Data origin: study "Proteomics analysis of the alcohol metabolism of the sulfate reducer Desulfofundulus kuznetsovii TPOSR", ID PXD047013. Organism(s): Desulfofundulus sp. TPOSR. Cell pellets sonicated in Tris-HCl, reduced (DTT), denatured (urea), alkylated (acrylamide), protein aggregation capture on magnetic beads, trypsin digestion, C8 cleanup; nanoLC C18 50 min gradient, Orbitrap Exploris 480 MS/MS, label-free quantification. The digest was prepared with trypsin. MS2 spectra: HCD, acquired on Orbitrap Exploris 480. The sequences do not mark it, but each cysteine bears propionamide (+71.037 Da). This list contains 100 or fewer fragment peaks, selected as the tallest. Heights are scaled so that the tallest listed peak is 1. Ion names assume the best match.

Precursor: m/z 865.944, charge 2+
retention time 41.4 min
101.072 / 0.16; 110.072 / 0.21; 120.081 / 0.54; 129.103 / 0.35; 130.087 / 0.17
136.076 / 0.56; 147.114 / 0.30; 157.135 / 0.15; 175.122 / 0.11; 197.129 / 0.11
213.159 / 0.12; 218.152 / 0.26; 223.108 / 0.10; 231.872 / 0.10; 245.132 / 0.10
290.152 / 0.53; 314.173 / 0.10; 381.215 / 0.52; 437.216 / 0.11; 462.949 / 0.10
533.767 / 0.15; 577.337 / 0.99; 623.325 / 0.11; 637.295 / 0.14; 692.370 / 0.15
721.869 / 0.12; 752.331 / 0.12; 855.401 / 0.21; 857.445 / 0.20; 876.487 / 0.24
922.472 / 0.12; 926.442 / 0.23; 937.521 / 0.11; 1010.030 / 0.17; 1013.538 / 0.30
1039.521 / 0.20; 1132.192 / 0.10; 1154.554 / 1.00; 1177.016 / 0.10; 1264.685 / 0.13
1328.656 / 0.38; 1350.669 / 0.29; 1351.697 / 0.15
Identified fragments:
147.114,y1
218.152,y2
381.215,y3
577.337,y5
692.370,y6
876.487,y8
1013.538,y9
1328.656,y12
290.152,b3
855.401,b8
926.442,b9
1039.521,b10
1154.554,b11
1350.669,b13
129.103,y1-H2O
130.087,y1-NH3
197.129,int. PV
437.216,int. HALD
110.072,imm(H)
120.081,imm(F)
136.076,imm(Y)
Best hit: AAFIDAEHALDPVYAK (near certain)
Elemental formula: C80H119N19O24
Monoisotopic mass: 1729.8675 Da
Neutral mass: 1729.873 Da
Cleavage: one end was not made by the enzyme
Residues whose order the peaks leave open: A1-F3, D5-E7, P12-V13